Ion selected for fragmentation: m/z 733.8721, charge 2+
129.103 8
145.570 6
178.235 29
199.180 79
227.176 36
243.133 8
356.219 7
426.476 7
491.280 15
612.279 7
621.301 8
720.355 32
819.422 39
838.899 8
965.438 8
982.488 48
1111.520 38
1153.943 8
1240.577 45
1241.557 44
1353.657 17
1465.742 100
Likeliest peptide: LLEEYVNDKSEK
Estimated confidence: 99%
Modified residues: none
Molecular formula: C64H103N15O24
Theoretical neutral mass: 1465.7300 Da
Share of listed intensity explained: 63%
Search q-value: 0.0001
Precursor neutral mass: 1465.730 Da
Order not fixed by the main ion series: N7-D8, K9-K12
Marked peaks:
* 199.180 = a(2)
* 982.488 = y(8)
* 1240.577 = y(10)
* 819.422 = y(7)
* 1111.520 = y(9)
* 227.176 = b(2)
* 720.355 = y(6)
* 1353.657 = y(11)
* 491.280 = y(4)
* 243.133 = internal-LE
* 129.103 = y(1)-H2O
* 356.219 = b(3)
* 612.279 = y(10)-NH3++

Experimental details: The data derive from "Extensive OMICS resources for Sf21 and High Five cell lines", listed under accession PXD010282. Species listed for the study: Spodoptera frugiperda and Trichoplusia ni. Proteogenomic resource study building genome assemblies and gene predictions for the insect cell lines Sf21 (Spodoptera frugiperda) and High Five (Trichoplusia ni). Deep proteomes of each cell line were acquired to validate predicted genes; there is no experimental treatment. Experimental condition: strain: High Five; material: cells; extract: tryptic peptides, high pH reversed-phase prefractionated; method: MaxQuant Andromeda peak list, HCD FTMS. Peptides were produced with trypsin as the protease. Fragment peaks have been charge-reduced to 1+ wherever their charge could be determined.